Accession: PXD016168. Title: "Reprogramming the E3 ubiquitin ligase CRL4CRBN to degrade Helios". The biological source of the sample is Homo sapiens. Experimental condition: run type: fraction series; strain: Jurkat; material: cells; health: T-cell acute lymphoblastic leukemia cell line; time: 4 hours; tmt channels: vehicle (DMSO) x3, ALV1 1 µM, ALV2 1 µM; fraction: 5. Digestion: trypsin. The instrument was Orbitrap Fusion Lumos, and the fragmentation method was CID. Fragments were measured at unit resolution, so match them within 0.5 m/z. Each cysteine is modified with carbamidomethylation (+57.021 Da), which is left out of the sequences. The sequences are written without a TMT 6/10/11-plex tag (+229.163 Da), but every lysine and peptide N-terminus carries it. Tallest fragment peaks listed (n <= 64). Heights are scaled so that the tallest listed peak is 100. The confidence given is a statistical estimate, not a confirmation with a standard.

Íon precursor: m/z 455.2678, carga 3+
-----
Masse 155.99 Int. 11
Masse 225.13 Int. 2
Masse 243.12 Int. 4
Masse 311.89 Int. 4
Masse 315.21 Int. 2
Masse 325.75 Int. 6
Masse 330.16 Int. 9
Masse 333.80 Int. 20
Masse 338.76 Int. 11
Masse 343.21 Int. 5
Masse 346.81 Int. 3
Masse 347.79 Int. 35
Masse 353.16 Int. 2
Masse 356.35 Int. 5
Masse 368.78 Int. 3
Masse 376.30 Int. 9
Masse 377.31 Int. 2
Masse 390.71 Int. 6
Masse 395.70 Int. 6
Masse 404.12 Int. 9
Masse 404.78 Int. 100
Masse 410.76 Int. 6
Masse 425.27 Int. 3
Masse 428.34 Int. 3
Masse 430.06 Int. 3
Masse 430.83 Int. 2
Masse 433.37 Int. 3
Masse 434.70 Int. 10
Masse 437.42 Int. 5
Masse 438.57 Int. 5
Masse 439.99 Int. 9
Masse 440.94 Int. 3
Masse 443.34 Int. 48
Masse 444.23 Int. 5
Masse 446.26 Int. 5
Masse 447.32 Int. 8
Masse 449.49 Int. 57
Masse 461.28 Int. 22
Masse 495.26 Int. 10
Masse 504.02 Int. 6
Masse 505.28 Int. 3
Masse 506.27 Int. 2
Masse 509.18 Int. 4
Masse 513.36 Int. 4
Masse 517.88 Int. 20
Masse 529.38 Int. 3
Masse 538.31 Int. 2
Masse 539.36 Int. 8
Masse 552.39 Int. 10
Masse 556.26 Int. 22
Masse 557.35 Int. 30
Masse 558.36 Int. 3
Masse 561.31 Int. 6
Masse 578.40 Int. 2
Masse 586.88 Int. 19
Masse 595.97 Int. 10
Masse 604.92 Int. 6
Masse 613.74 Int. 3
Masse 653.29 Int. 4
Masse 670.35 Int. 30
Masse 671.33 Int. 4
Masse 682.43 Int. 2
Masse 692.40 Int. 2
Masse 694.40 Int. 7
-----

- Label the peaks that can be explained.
  155.99,y1
243.12,y2
330.16,y3
443.34,y4
556.26,y5
670.35,y6
404.12,y7++
343.21,b1
557.35,b3
694.40,b4
347.79,b4++
404.78,b5++
461.28,b6++
517.88,b7++
561.31,b8++
539.36,b3-H2O
552.39,b8-H2O++
595.97,b9-H2O++
315.21,a1
428.34,a2
529.38,a3
449.49,parent-H2O+++
444.23,y4 isotope
558.36,b3 isotope
671.33,y6 isotope

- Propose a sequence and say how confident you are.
  1. LLTHNLLSSH | 0.99